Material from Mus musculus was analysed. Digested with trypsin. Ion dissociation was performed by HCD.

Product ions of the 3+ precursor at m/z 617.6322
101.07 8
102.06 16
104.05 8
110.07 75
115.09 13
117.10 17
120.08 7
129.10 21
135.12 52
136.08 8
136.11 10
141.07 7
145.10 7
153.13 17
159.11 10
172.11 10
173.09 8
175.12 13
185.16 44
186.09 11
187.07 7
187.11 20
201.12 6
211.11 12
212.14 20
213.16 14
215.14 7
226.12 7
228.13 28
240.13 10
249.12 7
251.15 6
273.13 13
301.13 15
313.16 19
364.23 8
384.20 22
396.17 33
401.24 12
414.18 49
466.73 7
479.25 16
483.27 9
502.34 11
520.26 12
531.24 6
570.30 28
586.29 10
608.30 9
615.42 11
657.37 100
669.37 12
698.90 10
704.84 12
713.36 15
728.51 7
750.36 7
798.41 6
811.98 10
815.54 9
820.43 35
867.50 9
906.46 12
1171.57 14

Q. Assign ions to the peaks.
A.
* 153.13 = y(1) +K(+6.02)
* 313.16 = y(2) +C(+57.02)
* 384.20 = y(3) +A
* 483.27 = y(4) +V
* 570.30 = y(5) +S
* 669.37 = y(6) +V
* 798.41 = y(7) +E
* 186.09 = b(2) +AN
* 135.12 = y(1)-18
* 136.11 = y(1)-17
* 228.13 = internal LGG
* 102.06 = Imm-E
* 104.05 = Imm-M
* 110.07 = Imm-H

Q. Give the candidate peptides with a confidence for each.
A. ANLM(+15.99)HNLGGEEVSVAC(+57.02)K(+6.02) - highly likely

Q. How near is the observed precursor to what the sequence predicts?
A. That is an error of -0.6 ppm, since the calculated m/z is 617.6325.

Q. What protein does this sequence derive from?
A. Alpha-2-HS-glycoprotein (Ahsg, P29699), residues 232 to 248.

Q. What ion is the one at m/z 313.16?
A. m/z 313.16 is labelled y(2), which refers to the last 2 residues (CK), charge 1+.